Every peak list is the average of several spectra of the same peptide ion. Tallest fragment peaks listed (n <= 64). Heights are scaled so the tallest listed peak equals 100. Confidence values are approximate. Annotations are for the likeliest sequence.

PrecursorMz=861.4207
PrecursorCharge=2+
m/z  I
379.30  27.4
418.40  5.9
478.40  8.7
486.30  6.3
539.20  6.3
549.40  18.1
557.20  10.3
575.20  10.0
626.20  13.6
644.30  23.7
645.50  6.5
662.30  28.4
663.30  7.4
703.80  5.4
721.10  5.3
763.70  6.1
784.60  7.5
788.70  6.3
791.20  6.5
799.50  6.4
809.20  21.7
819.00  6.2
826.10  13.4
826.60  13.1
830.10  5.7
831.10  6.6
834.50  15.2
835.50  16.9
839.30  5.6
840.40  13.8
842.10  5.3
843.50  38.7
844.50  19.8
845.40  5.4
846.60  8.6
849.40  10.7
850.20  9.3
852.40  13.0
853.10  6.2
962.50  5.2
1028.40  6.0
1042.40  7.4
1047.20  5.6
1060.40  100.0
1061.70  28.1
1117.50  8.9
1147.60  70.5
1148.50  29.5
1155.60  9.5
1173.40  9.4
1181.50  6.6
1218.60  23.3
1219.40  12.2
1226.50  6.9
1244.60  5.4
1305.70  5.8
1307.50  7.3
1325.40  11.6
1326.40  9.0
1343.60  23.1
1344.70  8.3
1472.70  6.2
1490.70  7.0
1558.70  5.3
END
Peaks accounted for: 379.30 (y_3+), 478.40 (y_4+), 549.40 (y_5+), 834.50 (y_8+), 1147.60 (y_11+), 1218.60 (y_12+), 1305.70 (y_13+), 703.80 (y_14++), 575.20 (b_6+), 1060.40 (b_11+), 1173.40 (b_12+), 1244.60 (b_13+), 1343.60 (b_14+), 1490.70 (b_15+), 486.30 (b_5-H2O+), 557.20 (b_6-H2O+), 1042.40 (b_11-H2O+), 1226.50 (b_13-H2O+), 1472.70 (b_15-H2O+), 662.30 (b_7+ or y_6+), 852.40 (parent-H2O++), 1148.50 (y_11+ M+1), 1219.40 (y_12+ M+1), 1344.70 (b_14+ M+1)
Leading candidate: DAETSASPEATIAVFGR
Posterior probability: 0.99
Next best: n/a
Formula: C73H116N20O28 | Theoretical neutral mass: 1720.8268 Da | Explained intensity: 53% | Species: Schizosaccharomyces pombe

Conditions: The sample was prepared from Schizosaccharomyces pombe. Fragmentation was carried out by CID. Low-resolution MS/MS; allow 0.5 m/z on fragment masses.